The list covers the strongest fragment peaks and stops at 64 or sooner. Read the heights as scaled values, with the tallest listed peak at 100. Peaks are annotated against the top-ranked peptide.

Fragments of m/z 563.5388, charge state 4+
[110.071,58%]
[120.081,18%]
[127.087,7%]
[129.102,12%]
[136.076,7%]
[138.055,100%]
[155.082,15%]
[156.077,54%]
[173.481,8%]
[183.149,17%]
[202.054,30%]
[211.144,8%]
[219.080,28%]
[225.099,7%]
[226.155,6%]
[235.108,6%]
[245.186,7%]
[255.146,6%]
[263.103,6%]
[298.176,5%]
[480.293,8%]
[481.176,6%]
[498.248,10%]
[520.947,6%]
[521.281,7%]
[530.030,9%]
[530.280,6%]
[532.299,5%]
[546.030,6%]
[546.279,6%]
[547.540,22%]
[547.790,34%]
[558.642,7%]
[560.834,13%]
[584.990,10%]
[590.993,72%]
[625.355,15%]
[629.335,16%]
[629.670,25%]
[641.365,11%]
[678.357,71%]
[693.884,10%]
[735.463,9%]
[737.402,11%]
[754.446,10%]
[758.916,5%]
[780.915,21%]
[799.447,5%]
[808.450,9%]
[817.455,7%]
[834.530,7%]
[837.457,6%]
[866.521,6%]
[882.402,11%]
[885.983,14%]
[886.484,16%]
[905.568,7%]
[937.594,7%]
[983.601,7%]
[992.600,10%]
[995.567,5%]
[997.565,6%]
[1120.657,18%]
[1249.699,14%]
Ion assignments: y1+ +H at 156.077, y2+ +V at 255.146, y4+ +PK at 480.293, y6+ +VR at 735.463, y7+ +V at 834.530, y8+ +A at 905.568, y9+ +S at 992.600, y11+ +GA at 1120.657, y11++ at 560.834, y12+ +E at 1249.699, y12++ at 625.355, y13++ +H at 693.884, y14++ +S at 737.402, y15++ +S at 780.915, y15+++ at 520.947, y16++ +L at 837.457, y16+++ at 558.642, y17++ +P at 885.983, y17+++ at 590.993, y18+++ +D at 629.335, y19+++ +F at 678.357, b2+ +AM(+15.99) at 219.080, b4+ +FD at 481.176, b2-CH4SO+ at 155.082, precursor-CH4SO++++ at 547.540, int(PL-CO) at 183.149, int(PL) at 211.144, int(SH) at 225.099, int(PK) at 226.155, int(FD-CO) at 235.108, int(FD) at 263.103, int(PLS) at 298.176, H immonium at 110.071, F immonium at 120.081, y15+++ 13C at 521.281, precursor-CH4SO++++ 13C at 547.790, y18+++ 13C at 629.670, y17++ 13C at 886.484
Assignment: AM(+15.99)FDPLSSHEGASAVVRPKVH
Probability: 99%
Molecular formula: C98H155N29O30S
Calculated monoisotopic mass: 2250.1215 Da
Explained intensity: 68%
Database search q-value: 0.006
Source protein: GTPase-activating protein and VPS9 domain-containing protein 1 (GAPVD1, Q14C86)

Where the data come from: The sample originates from Homo sapiens. Experimental condition: run type: fraction series; strain: SK-N-MC expressing HLA-A*02:01; material: cells; health: Ewing sarcoma; treatment: interferon gamma; dose: 100 IU/mL; time: 24 h; extract: HLA class I peptides (bb7.2 immunoprecipitation); fraction: 1. Keep in mind that nobody digested this sample with a protease before measuring it. Instrument and fragmentation method: Orbitrap Fusion, HCD.